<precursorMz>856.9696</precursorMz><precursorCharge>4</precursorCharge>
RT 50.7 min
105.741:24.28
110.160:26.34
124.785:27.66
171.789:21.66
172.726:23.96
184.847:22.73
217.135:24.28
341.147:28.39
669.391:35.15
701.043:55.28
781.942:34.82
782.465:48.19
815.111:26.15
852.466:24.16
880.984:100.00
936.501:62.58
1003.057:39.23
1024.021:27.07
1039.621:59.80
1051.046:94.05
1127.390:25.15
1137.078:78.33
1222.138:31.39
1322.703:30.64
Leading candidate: KAAGIDIISLGIGDPDQPTPDHIIEELIKEAR (fairly high)
Modifications: none | Molecular formula: C151H250N40O50 | Calculated mass: 3423.8249 Da | Precursor mass error: +7.1 ppm | Intensity explained: 67% | From protein: LL-diaminopimelate aminotransferase (dapL, A0A1M6BR64) | Position in protein: 28-59 | Measured neutral mass: 3423.849 Da
Marked peaks:
* 880.98 = y15^2+
* 1051.05 = y18^2+
* 1137.08 = y20^2+
* 936.50 = y16-17^2+
* 1039.62 = b11
* 701.04 = y18^3+
* 782.47 = b8
* 669.39 = b7
* 781.94 = y13^2+
* 1222.14 = y22^2+
* 341.15 = int(PDQ)
* 852.47 = parent-18^4+

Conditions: The sample was sourced from Desulfofundulus sp. TPOSR. The protease used was trypsin. Peptides were fragmented with HCD and the spectra were recorded on Orbitrap Exploris 480.